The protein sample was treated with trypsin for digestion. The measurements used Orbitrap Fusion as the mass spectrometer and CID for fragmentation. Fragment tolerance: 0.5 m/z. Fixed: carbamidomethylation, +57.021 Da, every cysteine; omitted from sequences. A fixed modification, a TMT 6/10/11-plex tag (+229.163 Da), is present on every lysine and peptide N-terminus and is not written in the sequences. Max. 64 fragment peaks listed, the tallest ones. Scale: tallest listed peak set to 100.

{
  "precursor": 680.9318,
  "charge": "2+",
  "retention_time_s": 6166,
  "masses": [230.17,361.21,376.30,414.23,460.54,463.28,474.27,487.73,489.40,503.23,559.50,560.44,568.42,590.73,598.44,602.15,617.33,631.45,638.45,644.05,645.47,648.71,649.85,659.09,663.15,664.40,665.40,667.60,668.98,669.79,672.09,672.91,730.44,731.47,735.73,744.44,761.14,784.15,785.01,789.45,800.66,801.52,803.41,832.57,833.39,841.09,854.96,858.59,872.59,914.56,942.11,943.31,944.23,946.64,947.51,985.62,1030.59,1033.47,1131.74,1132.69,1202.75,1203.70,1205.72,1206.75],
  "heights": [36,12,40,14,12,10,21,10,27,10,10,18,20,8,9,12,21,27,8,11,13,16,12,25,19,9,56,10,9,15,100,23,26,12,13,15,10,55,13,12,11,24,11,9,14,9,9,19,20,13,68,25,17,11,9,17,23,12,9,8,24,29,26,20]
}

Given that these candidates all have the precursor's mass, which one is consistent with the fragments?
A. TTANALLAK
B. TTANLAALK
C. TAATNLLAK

Selected: B, TTANLAALK.

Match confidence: almost certain
Fragment assignments: parent-H2O(2+) at 672.09, y1 at 376.30, y4 at 631.45, y2 at 489.40, b5 at 730.44, b6 at 801.52, y8 at 1030.59, b4 at 617.33, b7 at 872.59, y6 at 858.59, y3 at 560.44, b8 at 985.62, y5 at 744.44, b2-H2O at 414.23, b5 M+1 at 731.47, b3 at 503.23